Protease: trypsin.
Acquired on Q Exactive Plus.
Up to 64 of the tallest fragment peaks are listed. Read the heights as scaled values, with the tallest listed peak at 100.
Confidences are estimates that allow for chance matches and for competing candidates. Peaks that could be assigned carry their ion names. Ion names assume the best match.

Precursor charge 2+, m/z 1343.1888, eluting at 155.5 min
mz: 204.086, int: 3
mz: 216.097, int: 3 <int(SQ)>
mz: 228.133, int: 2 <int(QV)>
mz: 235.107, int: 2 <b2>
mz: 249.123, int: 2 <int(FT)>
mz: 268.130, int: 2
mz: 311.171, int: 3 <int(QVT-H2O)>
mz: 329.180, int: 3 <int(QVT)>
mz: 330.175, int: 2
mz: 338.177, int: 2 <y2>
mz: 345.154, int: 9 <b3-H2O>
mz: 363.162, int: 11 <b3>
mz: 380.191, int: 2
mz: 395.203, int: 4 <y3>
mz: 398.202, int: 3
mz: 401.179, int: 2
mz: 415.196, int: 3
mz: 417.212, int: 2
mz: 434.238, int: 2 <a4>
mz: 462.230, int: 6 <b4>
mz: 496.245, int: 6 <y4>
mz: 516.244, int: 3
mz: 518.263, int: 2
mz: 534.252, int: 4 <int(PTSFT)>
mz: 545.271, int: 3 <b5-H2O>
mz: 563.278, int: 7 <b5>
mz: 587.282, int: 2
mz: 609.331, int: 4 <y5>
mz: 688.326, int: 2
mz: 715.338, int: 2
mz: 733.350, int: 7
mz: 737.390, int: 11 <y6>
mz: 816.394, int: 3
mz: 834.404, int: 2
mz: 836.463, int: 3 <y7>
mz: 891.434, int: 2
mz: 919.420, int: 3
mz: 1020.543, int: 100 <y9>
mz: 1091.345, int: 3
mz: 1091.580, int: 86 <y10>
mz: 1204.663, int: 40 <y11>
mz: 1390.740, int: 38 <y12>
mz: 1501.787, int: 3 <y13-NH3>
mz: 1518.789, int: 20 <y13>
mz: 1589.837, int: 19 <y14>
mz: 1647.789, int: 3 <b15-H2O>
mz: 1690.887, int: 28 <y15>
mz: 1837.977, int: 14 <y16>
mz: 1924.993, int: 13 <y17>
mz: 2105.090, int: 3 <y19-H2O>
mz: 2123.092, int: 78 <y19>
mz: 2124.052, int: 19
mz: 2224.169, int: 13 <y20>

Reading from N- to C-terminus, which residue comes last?
Arginine [R].

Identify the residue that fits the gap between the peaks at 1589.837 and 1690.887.
The two peaks differ by 101.050; this matches threonine (T), residue mass 101.048.

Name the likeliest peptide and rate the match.
- FSQVTPTSFTAQWIAPSVQLTGYR - 99%

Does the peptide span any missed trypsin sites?
No missed cleavages.

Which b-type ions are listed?
b2, b3, b4 and b5.